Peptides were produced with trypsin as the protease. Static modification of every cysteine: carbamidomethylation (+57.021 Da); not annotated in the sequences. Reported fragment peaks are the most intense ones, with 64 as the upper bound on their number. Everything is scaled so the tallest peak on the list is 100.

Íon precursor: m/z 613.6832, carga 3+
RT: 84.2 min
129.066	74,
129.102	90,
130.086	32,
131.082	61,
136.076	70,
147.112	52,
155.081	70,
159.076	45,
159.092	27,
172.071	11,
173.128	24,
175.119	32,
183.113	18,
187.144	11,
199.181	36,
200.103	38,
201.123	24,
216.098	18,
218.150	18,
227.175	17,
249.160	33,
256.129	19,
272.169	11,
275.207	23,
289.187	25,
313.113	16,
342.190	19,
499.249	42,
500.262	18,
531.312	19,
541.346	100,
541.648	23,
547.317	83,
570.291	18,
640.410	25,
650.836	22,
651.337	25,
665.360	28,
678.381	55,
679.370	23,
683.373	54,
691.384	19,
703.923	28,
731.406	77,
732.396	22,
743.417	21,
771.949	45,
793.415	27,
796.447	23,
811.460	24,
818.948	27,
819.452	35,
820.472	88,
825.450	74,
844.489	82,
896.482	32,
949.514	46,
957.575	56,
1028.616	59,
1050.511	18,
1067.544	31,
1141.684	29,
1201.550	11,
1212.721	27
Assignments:
129.066	b2
129.102	y1-H2O
130.086	y1-NH3
147.112	y1
200.103	b3
256.129	internal PGT
275.207	y2
499.249	internal PGTTAA
547.317	y16+++
731.406	y6
771.949	y15++
793.415	b10-H2O
811.460	y16-H2O++
820.472	y16++
844.489	y7
957.575	y8
1028.616	y9
1141.684	y10
1212.721	y11
Rank 1: AGAPGTTAALALLNDQVKK
ID confidence: 0.99
Chemical formula: C80H139N23O26 | Theoretical neutral mass: 1838.0262 Da | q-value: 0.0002 | Measured neutral mass: 1838.028 Da
Apparently also in the isolation window: SAGNAFFEIAAK [z=2] - b2 159.076, b3 216.098, y2 218.150, y3 289.187, y5 531.312, y6 678.381, y7 825.450, y8 896.482